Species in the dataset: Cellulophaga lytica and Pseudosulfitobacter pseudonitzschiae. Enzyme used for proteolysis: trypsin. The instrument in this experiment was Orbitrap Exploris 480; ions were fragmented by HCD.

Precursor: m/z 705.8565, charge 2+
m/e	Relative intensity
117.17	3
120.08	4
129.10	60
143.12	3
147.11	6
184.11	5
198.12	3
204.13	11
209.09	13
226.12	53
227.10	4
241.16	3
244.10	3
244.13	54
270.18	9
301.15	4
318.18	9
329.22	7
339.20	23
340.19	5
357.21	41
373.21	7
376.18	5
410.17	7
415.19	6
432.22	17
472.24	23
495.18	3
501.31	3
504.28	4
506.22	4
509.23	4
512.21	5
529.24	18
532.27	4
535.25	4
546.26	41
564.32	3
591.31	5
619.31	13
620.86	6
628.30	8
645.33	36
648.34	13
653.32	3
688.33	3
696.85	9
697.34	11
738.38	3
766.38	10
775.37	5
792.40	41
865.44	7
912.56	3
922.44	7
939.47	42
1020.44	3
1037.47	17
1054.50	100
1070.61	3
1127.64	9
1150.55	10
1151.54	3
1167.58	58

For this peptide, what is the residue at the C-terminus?
The residue is lysine (K).

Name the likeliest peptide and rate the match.
DKIDFFVNNNGK, probability 0.99

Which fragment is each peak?
mz,ion
120.08,imm(F)
129.10,y(1)-H2O
147.11,y(1)
204.13,y(2)
226.12,b(2)-H2O
227.10,b(2)-NH3
244.13,b(2)
301.15,y(3)-NH3
318.18,y(3)
329.22,a(3)
339.20,b(3)-H2O
340.19,b(3)-NH3
357.21,b(3)
376.18,internal IDF
410.17,internal DFF
415.19,y(4)-NH3
432.22,y(4)
472.24,b(4)
529.24,y(5)-NH3
546.26,y(5)
619.31,b(5)
628.30,y(6)-NH3
645.33,y(6)
648.34,y(11)++
696.85,parent-H2O++
697.34,parent-NH3++
738.38,a(6)
766.38,b(6)
792.40,y(7)
865.44,b(7)
922.44,y(8)-NH3
939.47,y(8)
1037.47,y(9)-NH3
1054.50,y(9)
1150.55,y(10)-NH3
1167.58,y(10)

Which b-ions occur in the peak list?
b2, b3, b4, b5, b6 and b7.

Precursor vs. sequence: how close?
The theoretical m/z is 705.8542, which gives an error of +3.2 ppm.

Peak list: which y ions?
y1, y2, y3, y4, y5, y6, y7, y8, y9, y10 and y11.

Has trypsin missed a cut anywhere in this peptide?
No cut occurred after K2, so the count is 1.